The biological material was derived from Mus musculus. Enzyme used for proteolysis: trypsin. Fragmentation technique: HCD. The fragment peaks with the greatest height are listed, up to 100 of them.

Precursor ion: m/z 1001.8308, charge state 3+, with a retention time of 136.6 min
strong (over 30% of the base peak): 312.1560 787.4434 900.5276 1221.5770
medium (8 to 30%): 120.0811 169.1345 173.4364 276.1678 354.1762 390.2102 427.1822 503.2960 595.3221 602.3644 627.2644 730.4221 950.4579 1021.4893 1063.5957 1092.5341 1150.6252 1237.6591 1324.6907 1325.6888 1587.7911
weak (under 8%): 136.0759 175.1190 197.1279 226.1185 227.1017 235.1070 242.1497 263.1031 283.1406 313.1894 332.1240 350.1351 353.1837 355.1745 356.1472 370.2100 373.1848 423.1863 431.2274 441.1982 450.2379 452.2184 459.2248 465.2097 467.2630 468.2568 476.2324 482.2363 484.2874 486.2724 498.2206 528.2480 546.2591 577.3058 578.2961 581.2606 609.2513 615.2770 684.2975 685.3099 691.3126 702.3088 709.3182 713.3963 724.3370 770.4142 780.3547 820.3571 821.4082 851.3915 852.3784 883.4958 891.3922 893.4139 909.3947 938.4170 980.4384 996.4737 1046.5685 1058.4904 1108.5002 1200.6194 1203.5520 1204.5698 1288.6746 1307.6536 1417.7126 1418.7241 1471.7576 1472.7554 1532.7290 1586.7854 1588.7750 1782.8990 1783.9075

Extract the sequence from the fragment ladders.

The precursor's neutral mass is 3002.471 Da, given m/z 1001.8308 and charge 3+.

y series, C-terminal residue first, counted from water plus a proton (19.018):
y1 175.1190: +156.1012 = R
y2 276.1678: +101.0488 = T
y3 390.2102: +114.0424 = N
y4 503.2960: +113.0858 = L/I
y5 602.3644: +99.0684 = V
y6 730.4221: +128.0577 = Q
y7 787.4434: +57.0213 = G
y8 900.5276: +113.0842 = L/I
y9 1063.5957: +163.0681 = Y
y10 1150.6252: +87.0295 = S
y11 1237.6591: +87.0339 = S
y12 1324.6907: +87.0316 = S
y13 1471.7576: +147.0669 = F
y14 1586.7854: +115.0278 = D
y16 1782.8990: +196.1136 = a gap that could be P + V
What is left from the last y ion to MH+: 1220.58 = an unread stretch

b ladder (N-terminus first), start = proton (1.007):
b2 242.1497: +241.1424 = a gap that could be L/I + Q
b3 313.1894: +71.0397 = A
b4 370.2100: +57.0206 = G
b5 467.2630: +97.0530 = P
b6 595.3221: +128.0591 = Q
b? 950.4579: +355.1358 = an unread stretch
b? 1021.4893: +71.0314 = A
b? 1092.5341: +71.0448 = A
b? 1221.5770: +129.0429 = E
b? 1532.7290: +311.1520 = an unread stretch

Partial sequence: <241.1424>AGPQ<355.1358>AAE<196.1136>DFSSSYLGQVLNTR. I and L are not distinguished.

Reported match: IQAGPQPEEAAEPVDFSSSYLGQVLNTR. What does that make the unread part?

241.1424 Da is IQ, whose residues add up to 241.143.
355.1358 Da is PEE, whose residues add up to 355.138.
196.1136 Da is PV, whose residues add up to 196.121.
The whole peptide comes to 3002.462 Da, against 3002.471 measured.

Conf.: 0.99
What each peak is: 120.08 is Imm-F; 136.08 is Imm-Y; 169.13 is internal PV-CO; 175.12 is y_1; 197.13 is internal PV; 226.12 is internal PQ; 227.10 is internal PE; 235.11 is internal FS; 242.15 is b_2; 263.10 is internal DF; 276.17 is y_2; 283.14 is internal GPQ; 312.16 is internal PVD; 313.19 is b_3; 332.12 is internal DFS-H2O; 350.14 is internal DFS; 353.18 is b_4-NH3; 354.18 is internal QAGP; 356.15 is internal PEE; 370.21 is b_4; 373.18 is y_3-NH3; 390.21 is y_3; 427.18 is internal PEEA; 441.20 is internal EPVD; 450.24 is b_5-NH3; 452.22 is internal PQPE; 459.22 is internal PVDF; 467.26 is b_5; 486.27 is y_4-NH3; 498.22 is internal PEEAA; 503.30 is y_4; 546.26 is internal PVDFS; 577.31 is b_6-H2O; 578.30 is b_6-NH3; 581.26 is internal PQPEE; 595.32 is b_6; 602.36 is y_5; 627.26 is internal PEEAAE; 713.40 is y_6-NH3; 730.42 is y_6; 770.41 is y_7-NH3; 787.44 is y_7; 883.50 is y_8-NH3; 900.53 is y_8; 950.46 is b_9; 1021.49 is b_10; 1046.57 is y_9-NH3; 1063.60 is y_9; 1092.53 is b_11; 1150.63 is y_10; 1221.58 is b_12; 1237.66 is y_11; 1307.65 is y_12-NH3; 1324.69 is y_12; 1325.69 is y_12+i; 1471.76 is y_13; 1472.76 is y_13+i; 1532.73 is b_15; 1586.79 is y_14; 1587.79 is y_14+i; 1782.90 is y_16; 1783.91 is y_16+i